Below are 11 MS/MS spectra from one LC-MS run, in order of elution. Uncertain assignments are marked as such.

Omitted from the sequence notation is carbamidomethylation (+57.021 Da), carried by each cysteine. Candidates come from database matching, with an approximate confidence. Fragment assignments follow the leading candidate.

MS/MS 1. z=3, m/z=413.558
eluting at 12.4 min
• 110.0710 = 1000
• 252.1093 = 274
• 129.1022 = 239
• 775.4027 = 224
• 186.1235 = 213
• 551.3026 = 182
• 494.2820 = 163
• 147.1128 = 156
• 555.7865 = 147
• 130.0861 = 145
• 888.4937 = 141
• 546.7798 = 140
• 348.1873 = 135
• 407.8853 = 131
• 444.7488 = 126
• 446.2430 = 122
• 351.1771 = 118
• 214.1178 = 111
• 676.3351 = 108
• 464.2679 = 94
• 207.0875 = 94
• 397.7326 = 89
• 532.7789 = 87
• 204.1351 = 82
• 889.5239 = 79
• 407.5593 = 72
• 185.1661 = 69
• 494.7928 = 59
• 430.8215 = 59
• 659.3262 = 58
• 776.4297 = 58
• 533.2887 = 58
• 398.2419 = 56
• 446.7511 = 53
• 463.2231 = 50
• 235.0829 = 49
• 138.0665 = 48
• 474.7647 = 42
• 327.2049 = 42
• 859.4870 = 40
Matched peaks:
110.07,imm H
129.10,y1-H2O
130.09,y1-NH3
147.11,y1
186.12,y2-H2O
204.14,y2
214.12,internal-NV
235.08,b2-NH3
252.11,b2
327.20,internal-NVI
348.19,y4
351.18,b3
407.56,prec-H2O+++
407.89,prec-NH3+++
444.75,y9++
446.24,b8++
494.28,y10++
546.78,b11++
551.30,y11++
676.34,y7
775.40,y8
888.49,y9
Peptide: HNVIVGRN[Deamidated]GSGK
Estimated probability: 99%
PTMs: deamidation on N8
Matched intensity: 76%
Taxon: Homo sapiens

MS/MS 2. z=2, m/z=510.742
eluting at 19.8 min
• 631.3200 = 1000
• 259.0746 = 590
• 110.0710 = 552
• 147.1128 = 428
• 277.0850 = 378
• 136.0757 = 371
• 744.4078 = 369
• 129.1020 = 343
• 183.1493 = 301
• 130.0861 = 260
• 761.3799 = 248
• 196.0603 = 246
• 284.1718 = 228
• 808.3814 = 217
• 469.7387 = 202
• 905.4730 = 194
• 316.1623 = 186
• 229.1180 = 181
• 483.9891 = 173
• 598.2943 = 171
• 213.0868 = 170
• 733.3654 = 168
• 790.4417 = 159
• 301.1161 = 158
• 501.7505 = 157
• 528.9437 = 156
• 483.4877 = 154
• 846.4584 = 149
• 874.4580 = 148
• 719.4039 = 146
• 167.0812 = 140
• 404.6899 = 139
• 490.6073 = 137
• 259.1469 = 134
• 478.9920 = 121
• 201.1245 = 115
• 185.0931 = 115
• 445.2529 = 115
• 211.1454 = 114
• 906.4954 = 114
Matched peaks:
110.07,imm H
129.10,y1-H2O
130.09,y1-NH3
136.08,imm Y
147.11,y1
167.08,internal-PS-H2O
183.15,internal-LP-CO
185.09,internal-PS
211.15,internal-LP
213.09,b2-CH4SO
259.07,b2-H2O
277.09,b2
284.17,y2
316.16,y5++
631.32,y5
744.41,y6
Peptide: EM[Oxidation]LPSYHK
Estimated probability: 98%
PTMs: oxidation on M2
Matched intensity: 59%
Taxon: Homo sapiens

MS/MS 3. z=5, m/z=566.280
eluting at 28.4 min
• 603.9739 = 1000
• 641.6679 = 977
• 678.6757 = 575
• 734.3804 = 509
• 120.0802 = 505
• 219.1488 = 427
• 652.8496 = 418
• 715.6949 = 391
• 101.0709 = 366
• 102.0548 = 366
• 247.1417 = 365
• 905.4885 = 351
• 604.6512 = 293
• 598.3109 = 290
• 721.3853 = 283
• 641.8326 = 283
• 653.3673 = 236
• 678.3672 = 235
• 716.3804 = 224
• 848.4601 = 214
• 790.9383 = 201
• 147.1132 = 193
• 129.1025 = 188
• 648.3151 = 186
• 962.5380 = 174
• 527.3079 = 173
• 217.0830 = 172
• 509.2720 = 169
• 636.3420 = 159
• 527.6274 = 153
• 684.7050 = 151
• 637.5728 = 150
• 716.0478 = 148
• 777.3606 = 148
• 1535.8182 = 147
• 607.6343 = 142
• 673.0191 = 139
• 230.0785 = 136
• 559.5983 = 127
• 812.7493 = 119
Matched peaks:
101.07,imm Q
102.05,imm E
120.08,imm F
129.10,y1-H2O
147.11,y1
217.08,internal-TD
219.15,a2
230.08,internal-ND
247.14,b2
527.31,y8++
527.63,y12+++
603.97,y14+++
641.67,y15+++
652.85,y10++
734.38,y11++
790.94,y12++
Peptide: VFQGTDEQLNDLYHNHQRTVREK
Estimated probability: 90%
PTMs: none
Matched intensity: 54%
Taxon: Homo sapiens

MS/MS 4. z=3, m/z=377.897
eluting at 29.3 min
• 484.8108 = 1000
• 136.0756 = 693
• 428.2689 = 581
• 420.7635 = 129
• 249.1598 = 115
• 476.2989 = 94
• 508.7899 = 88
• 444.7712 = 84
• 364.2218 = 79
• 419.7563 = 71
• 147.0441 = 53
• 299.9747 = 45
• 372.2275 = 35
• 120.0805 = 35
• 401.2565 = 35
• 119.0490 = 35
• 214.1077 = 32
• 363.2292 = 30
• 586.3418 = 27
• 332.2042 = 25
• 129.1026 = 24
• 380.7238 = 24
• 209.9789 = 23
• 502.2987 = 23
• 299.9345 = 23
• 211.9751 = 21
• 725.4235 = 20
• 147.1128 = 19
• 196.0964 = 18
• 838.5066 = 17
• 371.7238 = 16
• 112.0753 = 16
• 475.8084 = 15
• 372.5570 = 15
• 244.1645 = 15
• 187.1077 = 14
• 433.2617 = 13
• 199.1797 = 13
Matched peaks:
129.10,y1-H2O
136.08,imm Y
147.11,y1
244.16,y2
249.16,a2
371.72,y5++
372.23,prec-NH3+++
419.76,y6-NH3++
428.27,y6++
444.77,b6++
476.30,y7-NH3++
484.81,y7++
586.34,y4
725.42,y5-NH3
838.51,y6-NH3
Peptide: YILRWRPK
Estimated probability: 99%
PTMs: none
Matched intensity: 78%
Taxon: Homo sapiens

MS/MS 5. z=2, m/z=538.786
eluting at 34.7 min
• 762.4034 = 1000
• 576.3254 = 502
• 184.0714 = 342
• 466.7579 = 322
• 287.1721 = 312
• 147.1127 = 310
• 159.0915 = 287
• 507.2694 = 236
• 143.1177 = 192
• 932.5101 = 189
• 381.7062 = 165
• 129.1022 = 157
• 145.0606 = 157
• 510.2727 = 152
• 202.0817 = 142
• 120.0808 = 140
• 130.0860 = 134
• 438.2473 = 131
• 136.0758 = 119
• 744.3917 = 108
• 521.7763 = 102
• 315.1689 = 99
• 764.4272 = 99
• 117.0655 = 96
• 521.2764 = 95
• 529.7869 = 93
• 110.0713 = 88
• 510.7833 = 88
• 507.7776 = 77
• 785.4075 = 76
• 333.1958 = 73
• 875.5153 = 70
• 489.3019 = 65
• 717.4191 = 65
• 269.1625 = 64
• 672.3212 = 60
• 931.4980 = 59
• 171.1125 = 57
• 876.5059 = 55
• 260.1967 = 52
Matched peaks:
117.07,a2
129.10,y1-H2O
130.09,y1-NH3
143.12,internal-GL-CO
145.06,b2
147.11,y1
159.09,imm W
171.11,internal-GL
184.07,b3-H2O
202.08,b3
287.17,a4
315.17,b4
333.20,y2
381.71,y5++
438.25,y6++
466.76,y7++
510.27,y8++
576.33,y4
762.40,y5
932.51,y7
Peptide: GSGLWSRWK
Estimated probability: 99%
PTMs: none
Matched intensity: 73%
Taxon: Homo sapiens

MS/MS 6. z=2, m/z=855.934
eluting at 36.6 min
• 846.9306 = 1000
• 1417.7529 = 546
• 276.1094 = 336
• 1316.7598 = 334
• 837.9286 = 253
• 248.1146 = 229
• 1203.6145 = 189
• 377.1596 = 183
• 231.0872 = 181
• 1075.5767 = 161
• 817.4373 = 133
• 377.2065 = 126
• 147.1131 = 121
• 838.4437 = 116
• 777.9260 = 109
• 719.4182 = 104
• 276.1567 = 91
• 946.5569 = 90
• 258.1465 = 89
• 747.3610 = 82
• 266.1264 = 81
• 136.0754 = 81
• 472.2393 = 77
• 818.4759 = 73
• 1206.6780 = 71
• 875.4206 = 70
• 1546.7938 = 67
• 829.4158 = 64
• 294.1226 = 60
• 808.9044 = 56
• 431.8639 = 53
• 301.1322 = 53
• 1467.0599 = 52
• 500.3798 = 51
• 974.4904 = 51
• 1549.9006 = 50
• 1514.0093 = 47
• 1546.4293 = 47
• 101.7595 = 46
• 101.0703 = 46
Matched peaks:
101.07,imm Q
147.11,y1
258.15,y2-H2O
266.13,a2
276.11,b2-H2O
276.16,y2
294.12,b2
377.16,b3-H2O
377.21,y3
747.36,b6-H2O
777.93,y13++
818.48,y7
846.93,prec-H2O++
875.42,b7-H2O
974.49,b8-H2O
1075.58,y9
1203.61,y10
1417.75,y12
Peptide: [Acetyl]-NHTLQEQVTQLTEK
Estimated probability: 99%
PTMs: acetylation on the N-terminus
Matched intensity: 60%
Taxon: Homo sapiens

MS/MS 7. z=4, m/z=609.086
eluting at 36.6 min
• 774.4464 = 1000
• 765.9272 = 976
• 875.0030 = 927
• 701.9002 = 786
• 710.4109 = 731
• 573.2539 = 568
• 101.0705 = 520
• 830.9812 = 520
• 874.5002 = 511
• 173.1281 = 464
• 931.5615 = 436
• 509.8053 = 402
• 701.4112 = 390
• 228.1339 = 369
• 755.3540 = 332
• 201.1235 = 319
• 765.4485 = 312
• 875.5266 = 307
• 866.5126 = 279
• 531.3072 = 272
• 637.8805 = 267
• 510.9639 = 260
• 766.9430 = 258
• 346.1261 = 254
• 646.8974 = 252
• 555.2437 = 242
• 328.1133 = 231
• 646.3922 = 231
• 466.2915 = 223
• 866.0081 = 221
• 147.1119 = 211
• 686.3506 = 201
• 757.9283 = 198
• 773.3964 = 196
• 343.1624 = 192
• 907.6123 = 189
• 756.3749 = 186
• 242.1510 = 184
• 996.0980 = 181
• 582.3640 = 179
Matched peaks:
101.07,imm Q
147.11,y1
173.13,internal-IS-CO
201.12,internal-IS
228.13,b2
242.15,internal-LQ
328.11,internal-DTE-H2O
343.16,b3
346.13,internal-DTE
509.81,y8-NH3++
555.24,b5-H2O
573.25,b5
582.36,y9++
637.88,y10-NH3++
646.39,y10++
646.90,y10++ 13C
701.90,y11-NH3++
710.41,y11++
755.35,b7-H2O
765.93,y12-NH3++
774.45,y12++
830.98,y13++
874.50,y14++
875.00,y14++ 13C
Peptide: VQDTEISLQQQQQHLQLRLK
Estimated probability: 99%
PTMs: none
Matched intensity: 72%
Taxon: Homo sapiens

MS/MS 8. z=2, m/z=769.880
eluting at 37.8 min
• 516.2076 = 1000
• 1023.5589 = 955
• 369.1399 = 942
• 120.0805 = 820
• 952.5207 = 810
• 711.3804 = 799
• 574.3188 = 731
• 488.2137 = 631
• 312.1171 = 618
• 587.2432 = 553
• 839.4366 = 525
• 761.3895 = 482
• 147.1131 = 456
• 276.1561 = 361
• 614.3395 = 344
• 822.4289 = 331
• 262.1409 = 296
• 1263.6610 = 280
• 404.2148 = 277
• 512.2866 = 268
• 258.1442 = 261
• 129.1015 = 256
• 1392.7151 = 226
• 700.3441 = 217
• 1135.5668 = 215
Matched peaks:
120.08,imm F
129.10,y1-H2O
147.11,y1
258.14,y2-H2O
276.16,y2
312.12,b3
369.14,b4
404.21,y3
488.21,a5
512.29,y9++
516.21,b5
574.32,y5
587.24,b6
711.38,y6
839.44,y7
952.52,y8
1023.56,y9
1135.57,b11
Peptide: [Gln->pyro-Glu]-QEAGFALQHGLQEK
Estimated probability: 99%
PTMs: cyclisation to pyroglutamate on the N-terminus
Matched intensity: 83%
Taxon: Homo sapiens

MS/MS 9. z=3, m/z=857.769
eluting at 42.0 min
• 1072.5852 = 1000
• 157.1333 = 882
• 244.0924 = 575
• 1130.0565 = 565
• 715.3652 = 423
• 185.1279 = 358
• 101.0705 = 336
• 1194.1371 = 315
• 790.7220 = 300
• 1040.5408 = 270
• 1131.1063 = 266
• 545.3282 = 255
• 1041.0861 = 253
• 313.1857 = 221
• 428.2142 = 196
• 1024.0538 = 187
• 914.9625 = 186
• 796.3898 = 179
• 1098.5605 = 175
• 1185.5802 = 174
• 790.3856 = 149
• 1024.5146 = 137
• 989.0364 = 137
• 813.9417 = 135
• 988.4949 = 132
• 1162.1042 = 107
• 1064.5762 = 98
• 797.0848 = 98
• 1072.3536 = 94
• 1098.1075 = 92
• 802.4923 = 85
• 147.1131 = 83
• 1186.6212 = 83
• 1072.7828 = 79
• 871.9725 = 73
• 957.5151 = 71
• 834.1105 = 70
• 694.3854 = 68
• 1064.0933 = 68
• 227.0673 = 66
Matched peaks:
101.07,imm Q
147.11,y1
157.13,a2
185.13,b2
313.19,b3
428.21,b4
545.33,y5
796.39,y22+++
813.94,y15++
914.96,y17++
988.49,y18++
1130.06,y21++
1185.58,y22-NH3++
Peptide: AIQDPAFSDGIRHVM[Oxidation]DGSLPTSLK
Estimated probability: 90%
PTMs: oxidation on M15
Matched intensity: 41%
Taxon: Homo sapiens

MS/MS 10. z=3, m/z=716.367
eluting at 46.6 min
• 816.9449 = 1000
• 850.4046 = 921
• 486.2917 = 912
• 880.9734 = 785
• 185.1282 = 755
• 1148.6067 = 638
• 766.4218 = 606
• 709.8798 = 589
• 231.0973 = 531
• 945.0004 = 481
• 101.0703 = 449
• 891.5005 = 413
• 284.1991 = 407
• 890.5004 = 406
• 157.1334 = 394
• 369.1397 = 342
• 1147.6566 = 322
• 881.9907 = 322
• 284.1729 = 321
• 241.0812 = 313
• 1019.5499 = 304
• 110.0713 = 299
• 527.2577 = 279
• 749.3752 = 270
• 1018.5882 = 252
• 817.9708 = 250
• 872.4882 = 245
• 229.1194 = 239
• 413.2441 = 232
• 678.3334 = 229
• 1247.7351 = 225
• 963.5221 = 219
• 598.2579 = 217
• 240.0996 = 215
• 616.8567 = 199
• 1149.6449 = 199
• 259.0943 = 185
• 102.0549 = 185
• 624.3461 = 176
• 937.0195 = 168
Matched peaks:
101.07,imm Q
102.05,a1
110.07,imm H
231.10,a2
241.08,b2-H2O
259.09,b2
284.17,y2
369.14,b3-H2O
527.26,b8-H2O++
709.88,y12++
766.42,y13++
816.94,y14++
850.40,y8
880.97,y15++
945.00,y16++
Peptide: EEQQTIWRLITASGSYHK
Estimated probability: 90%
PTMs: none
Matched intensity: 47%
Taxon: Homo sapiens

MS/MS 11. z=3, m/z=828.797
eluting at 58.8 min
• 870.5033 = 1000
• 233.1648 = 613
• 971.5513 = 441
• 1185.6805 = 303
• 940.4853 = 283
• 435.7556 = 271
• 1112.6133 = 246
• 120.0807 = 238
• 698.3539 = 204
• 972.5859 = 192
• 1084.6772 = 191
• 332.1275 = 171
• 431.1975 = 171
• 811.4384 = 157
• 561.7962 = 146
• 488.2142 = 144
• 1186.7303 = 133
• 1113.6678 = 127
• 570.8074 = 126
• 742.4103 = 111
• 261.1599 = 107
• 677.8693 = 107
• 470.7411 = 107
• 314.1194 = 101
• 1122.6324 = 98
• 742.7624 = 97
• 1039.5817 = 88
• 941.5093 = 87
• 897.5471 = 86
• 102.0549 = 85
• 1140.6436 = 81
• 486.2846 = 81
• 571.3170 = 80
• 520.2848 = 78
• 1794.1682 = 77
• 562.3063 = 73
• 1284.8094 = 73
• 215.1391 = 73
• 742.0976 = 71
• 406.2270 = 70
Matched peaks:
102.05,imm E
120.08,imm F
215.14,internal-TL
233.16,a2
261.16,b2
314.12,internal-PSM[Oxidation]-H2O
332.13,internal-PSM[Oxidation]
431.20,internal-PSM[Oxidation]V
435.76,y7++
486.28,y8++
488.21,internal-PSM[Oxidation]VG
870.50,y7
971.55,y8
1112.61,y20++
1185.68,y10
Peptide: FIPSM[Oxidation]VGPILEVTLTPEVELRK
Estimated probability: 60%

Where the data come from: Sampled organism(s): Homo sapiens. Digestion protease: trypsin. Fragmentation used: HCD.